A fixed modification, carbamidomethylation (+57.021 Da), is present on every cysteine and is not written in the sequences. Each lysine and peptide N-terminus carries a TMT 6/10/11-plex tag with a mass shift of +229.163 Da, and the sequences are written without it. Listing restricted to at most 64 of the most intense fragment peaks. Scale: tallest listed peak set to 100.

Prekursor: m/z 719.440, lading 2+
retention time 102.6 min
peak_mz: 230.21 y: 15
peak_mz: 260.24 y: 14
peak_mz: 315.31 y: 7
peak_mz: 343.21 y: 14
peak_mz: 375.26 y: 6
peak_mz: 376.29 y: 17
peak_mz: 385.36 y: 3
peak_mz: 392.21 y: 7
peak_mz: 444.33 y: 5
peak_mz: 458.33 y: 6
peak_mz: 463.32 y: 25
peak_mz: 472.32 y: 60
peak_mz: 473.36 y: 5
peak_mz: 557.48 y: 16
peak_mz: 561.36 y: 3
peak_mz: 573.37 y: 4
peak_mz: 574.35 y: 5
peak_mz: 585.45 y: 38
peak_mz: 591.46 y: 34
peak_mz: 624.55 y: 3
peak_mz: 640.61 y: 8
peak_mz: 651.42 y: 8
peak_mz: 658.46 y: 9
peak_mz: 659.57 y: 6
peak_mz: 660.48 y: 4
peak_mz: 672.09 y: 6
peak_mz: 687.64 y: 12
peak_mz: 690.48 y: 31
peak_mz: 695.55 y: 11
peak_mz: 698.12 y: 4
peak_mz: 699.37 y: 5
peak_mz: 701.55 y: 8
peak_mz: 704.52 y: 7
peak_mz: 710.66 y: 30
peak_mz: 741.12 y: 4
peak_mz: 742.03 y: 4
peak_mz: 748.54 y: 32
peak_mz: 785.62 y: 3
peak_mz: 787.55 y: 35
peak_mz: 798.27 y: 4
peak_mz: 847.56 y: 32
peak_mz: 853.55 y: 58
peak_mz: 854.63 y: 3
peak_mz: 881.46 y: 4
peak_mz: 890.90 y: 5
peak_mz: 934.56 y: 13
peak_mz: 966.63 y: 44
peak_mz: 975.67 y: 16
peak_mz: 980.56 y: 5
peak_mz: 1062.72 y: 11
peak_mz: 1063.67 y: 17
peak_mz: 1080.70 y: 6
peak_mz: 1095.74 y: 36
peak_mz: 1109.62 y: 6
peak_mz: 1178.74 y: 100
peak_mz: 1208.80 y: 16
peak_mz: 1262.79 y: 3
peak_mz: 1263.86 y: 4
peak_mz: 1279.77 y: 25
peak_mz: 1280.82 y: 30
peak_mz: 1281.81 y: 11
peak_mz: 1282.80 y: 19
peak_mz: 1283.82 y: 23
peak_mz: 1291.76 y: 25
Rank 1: LEIYVQSK [0.99]
Mods: only the fixed ones | Calculated mass: 1436.8645 Da | Cleavages seen: 7 of 7 | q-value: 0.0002 | Source protein: Isoform 3 of Ligand-dependent corepressor (LCOR, Q96JN0-3) | Species: Homo sapiens | Stretches of unproven order: none
Peak labels:
- 376.29: y1
- 463.32: y2
- 591.46: y3
- 690.48: y4
- 853.55: y5
- 966.63: y6
- 1095.74: y7
- 343.21: b1
- 472.32: b2
- 585.45: b3
- 748.54: b4
- 847.56: b5
- 975.67: b6
- 1062.72: b7
- 573.37: y3-H2O
- 574.35: y3-NH3
- 315.31: a1
- 444.33: a2
- 557.48: a3
- 710.66: precursor-H2O++
- 473.36: b2 M+1
- 854.63: y5 M+1

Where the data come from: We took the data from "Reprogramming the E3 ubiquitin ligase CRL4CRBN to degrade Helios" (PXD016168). Sample organism: Homo sapiens. Recorded for this sample: run type: fraction series; strain: Jurkat; material: cells; health: T-cell acute lymphoblastic leukemia cell line; time: 4 hours; tmt channels: vehicle (DMSO) x3, ALV1 1 µM, ALV2 1 µM; fraction: 16. The sample was digested using trypsin. MS instrument: Orbitrap Fusion Lumos | fragmentation: CID. Fragments were measured at unit resolution, so match them within 0.5 m/z.